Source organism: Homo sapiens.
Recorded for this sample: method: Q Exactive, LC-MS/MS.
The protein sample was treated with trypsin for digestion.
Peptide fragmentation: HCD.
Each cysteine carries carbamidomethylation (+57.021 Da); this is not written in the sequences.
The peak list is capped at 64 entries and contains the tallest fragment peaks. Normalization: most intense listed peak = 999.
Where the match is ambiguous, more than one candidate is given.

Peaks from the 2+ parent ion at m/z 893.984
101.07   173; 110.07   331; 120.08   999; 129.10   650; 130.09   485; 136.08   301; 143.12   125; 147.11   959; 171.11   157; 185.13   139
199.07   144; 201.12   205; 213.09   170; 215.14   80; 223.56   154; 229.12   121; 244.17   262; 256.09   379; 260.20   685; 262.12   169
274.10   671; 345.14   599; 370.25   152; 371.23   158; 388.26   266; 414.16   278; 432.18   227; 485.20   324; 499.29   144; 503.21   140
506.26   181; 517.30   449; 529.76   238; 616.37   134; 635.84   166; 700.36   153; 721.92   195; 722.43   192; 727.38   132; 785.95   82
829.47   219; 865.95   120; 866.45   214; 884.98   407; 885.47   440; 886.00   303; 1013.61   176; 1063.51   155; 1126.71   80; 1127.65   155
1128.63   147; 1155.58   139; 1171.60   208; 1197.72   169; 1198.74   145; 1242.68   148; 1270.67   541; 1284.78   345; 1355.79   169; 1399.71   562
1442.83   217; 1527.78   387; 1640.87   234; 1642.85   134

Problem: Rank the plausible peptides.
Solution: [Acetyl]-SSGASASALQRLVEQLK (99%)

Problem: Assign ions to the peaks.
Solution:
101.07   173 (imm. Q); 110.07   331 (unknown); 120.08   999 (unknown); 129.10   650 (y1-H2O); 130.09   485 (y1-NH3); 136.08   301 (unknown); 143.12   125 (unknown); 147.11   959 (y1); 171.11   157 (unknown); 185.13   139 (internal AL)
199.07   144 (b2-H2O); 201.12   205 (internal VE-CO); 213.09   170 (unknown); 215.14   80 (unknown); 223.56   154 (unknown); 229.12   121 (internal VE); 244.17   262 (unknown); 256.09   379 (b3-H2O); 260.20   685 (y2); 262.12   169 (unknown)
274.10   671 (b3); 345.14   599 (b4); 370.25   152 (y3-H2O); 371.23   158 (y3-NH3); 388.26   266 (y3); 414.16   278 (b5-H2O); 432.18   227 (b5); 485.20   324 (b6-H2O); 499.29   144 (y4-H2O); 503.21   140 (b6)
506.26   181 (unknown); 517.30   449 (y4); 529.76   238 (b11 2+); 616.37   134 (y5); 635.84   166 (b13 2+); 700.36   153 (b14 2+); 721.92   195 (y13 2+); 722.43   192 (unknown); 727.38   132 (unknown); 785.95   82 (y15 2+)
829.47   219 (y16 2+); 865.95   120 (unknown); 866.45   214 (unknown); 884.98   407 (parent-H2O 2+); 885.47   440 (parent-NH3 2+); 886.00   303 (unknown); 1013.61   176 (y8); 1063.51   155 (unknown); 1126.71   80 (y9); 1127.65   155 (unknown)
1128.63   147 (unknown); 1155.58   139 (unknown); 1171.60   208 (b12); 1197.72   169 (y10); 1198.74   145 (unknown); 1242.68   148 (a13); 1270.67   541 (b13); 1284.78   345 (y11); 1355.79   169 (y12); 1399.71   562 (b14)
1442.83   217 (y13); 1527.78   387 (b15); 1640.87   234 (b16); 1642.85   134 (unknown)

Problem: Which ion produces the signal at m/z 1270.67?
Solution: m/z 1270.67 corresponds to b13, i.e. the first 13 residues (SSGASASALQRLV), charge 1+.

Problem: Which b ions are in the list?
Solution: b3, b4, b5, b6, b11, b12, b13, b14, b15 and b16.